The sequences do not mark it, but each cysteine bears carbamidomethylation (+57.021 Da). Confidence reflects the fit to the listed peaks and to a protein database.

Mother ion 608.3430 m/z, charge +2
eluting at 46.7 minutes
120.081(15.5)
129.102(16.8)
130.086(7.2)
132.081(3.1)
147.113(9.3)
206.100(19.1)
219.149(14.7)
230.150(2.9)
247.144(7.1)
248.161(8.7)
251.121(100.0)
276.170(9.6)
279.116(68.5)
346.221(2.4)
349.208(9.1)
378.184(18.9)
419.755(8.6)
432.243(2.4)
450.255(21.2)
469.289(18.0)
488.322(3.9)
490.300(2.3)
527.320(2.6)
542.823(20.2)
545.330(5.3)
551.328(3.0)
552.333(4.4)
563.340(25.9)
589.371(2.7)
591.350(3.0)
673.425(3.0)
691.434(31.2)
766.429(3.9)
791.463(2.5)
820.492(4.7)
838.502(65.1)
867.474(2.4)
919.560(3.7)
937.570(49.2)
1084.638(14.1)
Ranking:
1) MFVFKITTTK, very strong, 99%
Modifications: none
Molecular formula: C58H94N12O14S
Calculated monoisotopic mass: 1214.6733 Da
Error: -1.5 ppm
Bond coverage: 9 of 9
Protein: Pleckstrin (PLEK, P08567)
Residues: 66-75
Measured neutral mass: 1214.671 Da
Residues whose order the peaks leave open: none
Marked peaks: a2 = 251.121; b2 = 279.116; y7 = 838.502; y8 = 937.570; y6 = 691.434; y5 = 563.340; y4 = 450.255; y9(2+) = 542.823; b3 = 378.184; y8(2+) = 469.289; y1-18 = 129.102; immonium F = 120.081; int(FV-28) = 219.149; y9 = 1084.638; int(FK) = 276.170; y1 = 147.113; y3 = 349.208; y2 = 248.161; y7(2+) = 419.755; y1-17 = 130.086; int(FV) = 247.144; y5-18 = 545.330; y7-18 = 820.492; b6 = 766.429; int(VFKI) = 488.322; y8-18 = 919.560; y6-18 = 673.425; y2-18 = 230.150; y6(2+) = 346.221; b7 = 867.474; y4-18 = 432.243; int(FKIT) = 490.300

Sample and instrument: The sample derives from Homo sapiens. The proteins had been digested by trypsin. Fragmentation used: HCD.